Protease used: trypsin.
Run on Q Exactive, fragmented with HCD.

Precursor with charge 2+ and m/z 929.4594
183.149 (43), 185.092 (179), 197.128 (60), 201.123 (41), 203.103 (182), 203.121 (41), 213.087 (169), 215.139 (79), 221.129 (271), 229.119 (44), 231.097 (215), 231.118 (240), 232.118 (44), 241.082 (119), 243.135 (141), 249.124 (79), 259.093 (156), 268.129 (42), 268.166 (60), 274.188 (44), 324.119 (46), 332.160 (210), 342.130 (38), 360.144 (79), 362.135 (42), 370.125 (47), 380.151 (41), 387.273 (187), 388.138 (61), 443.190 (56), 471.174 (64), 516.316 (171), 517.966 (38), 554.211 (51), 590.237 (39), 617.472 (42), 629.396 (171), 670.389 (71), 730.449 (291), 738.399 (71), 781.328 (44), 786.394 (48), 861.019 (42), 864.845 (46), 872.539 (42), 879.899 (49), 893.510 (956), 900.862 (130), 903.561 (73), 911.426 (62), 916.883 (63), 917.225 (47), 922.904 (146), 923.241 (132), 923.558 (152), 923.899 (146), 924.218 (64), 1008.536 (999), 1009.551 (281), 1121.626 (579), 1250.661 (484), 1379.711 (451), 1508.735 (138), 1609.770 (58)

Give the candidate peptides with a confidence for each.
FTTEEEIDYTIELVR
Confidence: almost certain

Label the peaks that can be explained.
y2 = 274.19; y3 = 387.27; y4 = 516.32; y5 = 629.40; y6 = 730.45; y7 = 893.51; y8 = 1008.54; y9 = 1121.63; y10 = 1250.66; y11 = 1379.71; y12 = 1508.74; b2 = 249.12; b3-H2O = 332.16; a2 = 221.13; internal-TT-H2O = 185.09; internal-TI-H2O = 197.13; internal-ID-CO = 201.12; internal-TT = 203.10; internal-TE-H2O = 213.09; internal-TI = 215.14; internal-ID = 229.12; internal-TE = 231.10; internal-EE-H2O = 241.08; internal-EI = 243.14; internal-EE = 259.09; internal-TEE-H2O = 342.13; internal-TEE = 360.14; internal-EEE-H2O = 370.13; internal-EEE = 388.14

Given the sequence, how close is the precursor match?
Theory gives m/z 929.4595; the error is then -0.1 ppm.